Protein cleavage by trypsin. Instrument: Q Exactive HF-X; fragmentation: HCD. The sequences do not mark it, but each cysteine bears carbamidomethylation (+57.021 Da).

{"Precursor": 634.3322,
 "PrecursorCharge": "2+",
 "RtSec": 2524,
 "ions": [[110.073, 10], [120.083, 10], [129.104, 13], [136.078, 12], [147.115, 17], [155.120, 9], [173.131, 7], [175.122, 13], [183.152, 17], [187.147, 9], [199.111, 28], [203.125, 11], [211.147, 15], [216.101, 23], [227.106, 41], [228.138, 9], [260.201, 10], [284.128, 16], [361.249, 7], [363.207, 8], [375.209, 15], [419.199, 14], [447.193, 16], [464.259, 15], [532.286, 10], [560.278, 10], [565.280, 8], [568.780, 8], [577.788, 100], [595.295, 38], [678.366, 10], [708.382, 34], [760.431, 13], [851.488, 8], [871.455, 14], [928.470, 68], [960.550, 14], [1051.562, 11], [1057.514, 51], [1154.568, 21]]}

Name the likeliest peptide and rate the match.
IPEGYIMTSTR
Match confidence: confident, 99%
Other possibilities: none

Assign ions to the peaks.
577.79 y10^2 | 928.47 y8 | 1057.51 y9 | 227.11 int(PE) | 595.30 y5 | 708.38 y6 | 199.11 int(PE-CO) | 1154.57 y10 | 183.15 a2 | 447.19 int(PEGY) | 284.13 int(PEG) | 211.15 b2 | 871.46 y7 | 175.12 y1 | 136.08 imm Y | 532.29 a5 | 560.28 b5 | 568.78 y10-H2O^2 | 363.21 y3

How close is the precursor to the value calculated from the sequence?
A theoretical m/z of 634.3212 puts the error at +17.4 ppm.

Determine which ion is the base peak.
Identity of m/z 577.788: y10^2 - the last 10 residues (PEGYIMTSTR), charge 2+.

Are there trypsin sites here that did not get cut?
No missed sites.

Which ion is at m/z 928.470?
m/z 928.470 is identified as y8, representing the last 8 residues (GYIMTSTR), charge 1+.